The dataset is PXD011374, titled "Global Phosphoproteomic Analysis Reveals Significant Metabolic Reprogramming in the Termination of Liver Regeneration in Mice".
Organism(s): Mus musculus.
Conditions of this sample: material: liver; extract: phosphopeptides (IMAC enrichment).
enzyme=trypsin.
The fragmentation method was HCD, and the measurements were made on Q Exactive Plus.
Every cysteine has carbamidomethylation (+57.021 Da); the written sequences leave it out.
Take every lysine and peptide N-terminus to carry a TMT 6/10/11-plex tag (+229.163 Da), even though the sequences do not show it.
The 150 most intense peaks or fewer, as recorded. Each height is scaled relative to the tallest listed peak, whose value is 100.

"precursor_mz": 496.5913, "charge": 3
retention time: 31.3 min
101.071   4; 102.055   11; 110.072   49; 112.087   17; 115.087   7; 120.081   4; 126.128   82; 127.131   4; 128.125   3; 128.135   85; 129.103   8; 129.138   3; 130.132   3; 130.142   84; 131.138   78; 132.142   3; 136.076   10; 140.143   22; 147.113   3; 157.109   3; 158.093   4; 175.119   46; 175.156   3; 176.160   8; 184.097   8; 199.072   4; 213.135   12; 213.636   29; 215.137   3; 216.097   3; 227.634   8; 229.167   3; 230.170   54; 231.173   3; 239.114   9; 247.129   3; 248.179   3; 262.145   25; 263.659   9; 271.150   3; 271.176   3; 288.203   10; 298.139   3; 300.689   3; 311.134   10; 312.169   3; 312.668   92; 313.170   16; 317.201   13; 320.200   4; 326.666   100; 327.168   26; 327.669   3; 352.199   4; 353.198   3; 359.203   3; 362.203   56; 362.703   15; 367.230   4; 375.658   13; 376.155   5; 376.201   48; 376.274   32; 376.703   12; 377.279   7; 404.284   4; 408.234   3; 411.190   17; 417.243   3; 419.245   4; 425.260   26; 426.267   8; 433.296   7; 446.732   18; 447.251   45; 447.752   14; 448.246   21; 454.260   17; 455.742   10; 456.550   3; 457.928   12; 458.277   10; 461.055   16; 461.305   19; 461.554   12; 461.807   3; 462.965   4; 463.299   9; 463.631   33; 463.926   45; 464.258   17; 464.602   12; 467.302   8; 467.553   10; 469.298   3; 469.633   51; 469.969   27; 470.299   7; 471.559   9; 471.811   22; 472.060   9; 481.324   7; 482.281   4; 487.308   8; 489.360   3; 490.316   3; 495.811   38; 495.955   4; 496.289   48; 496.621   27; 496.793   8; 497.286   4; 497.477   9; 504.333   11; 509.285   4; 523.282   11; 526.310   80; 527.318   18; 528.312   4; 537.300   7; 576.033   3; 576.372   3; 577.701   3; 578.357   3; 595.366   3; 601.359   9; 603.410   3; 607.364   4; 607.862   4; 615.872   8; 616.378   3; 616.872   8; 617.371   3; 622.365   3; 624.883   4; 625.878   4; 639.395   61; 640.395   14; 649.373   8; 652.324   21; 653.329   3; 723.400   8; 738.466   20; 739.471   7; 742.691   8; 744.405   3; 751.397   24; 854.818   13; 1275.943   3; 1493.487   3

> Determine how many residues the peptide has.
Residue count: 10.

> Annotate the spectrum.
mz,ion
175.119,y1
288.203,y2
425.260,y3
213.135,y3^2
526.310,y4
263.659,y4^2
639.395,y5
320.200,y5^2
738.466,y6
317.201,b1
454.260,b2
227.634,b2^2
311.134,b3^2
375.658,b4^2
157.109,y1-H2O
158.093,y1-NH3
271.176,y2-NH3
408.234,y3-NH3
509.285,y4-NH3
622.365,y5-NH3
537.300,y9-H3PO4^2
523.282,b3-H3PO4
262.145,b3-H3PO4^2
652.324,b4-H3PO4
326.666,b4-H3PO4^2
751.397,b5-H3PO4
376.201,b5-H3PO4^2
215.137,internal-IT
239.114,internal-TH
352.199,internal-ITH
102.055,imm E
110.072,imm H
112.087,imm R-NH3
230.170,cleaved tag
126.128,reporter ion
127.131,reporter ion
128.125,reporter ion
128.135,reporter ion
129.138,reporter ion
130.132,reporter ion
130.142,reporter ion
131.138,reporter ion
132.142,reporter ion+i
231.173,cleaved tag+i
327.168,b4-H3PO4^2+i
327.669,b4-H3PO4^2+2i
376.703,b5-H3PO4^2+i
426.267,y3+i
527.318,y4+i
640.395,y5+i
653.329,b4-H3PO4+i
739.471,y6+i

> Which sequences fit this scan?
1. SHS(ph)EVITHLR 0.99

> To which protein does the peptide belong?
LETM1 domain-containing protein 1 (Letmd1, Q924L1), residues 190 to 199.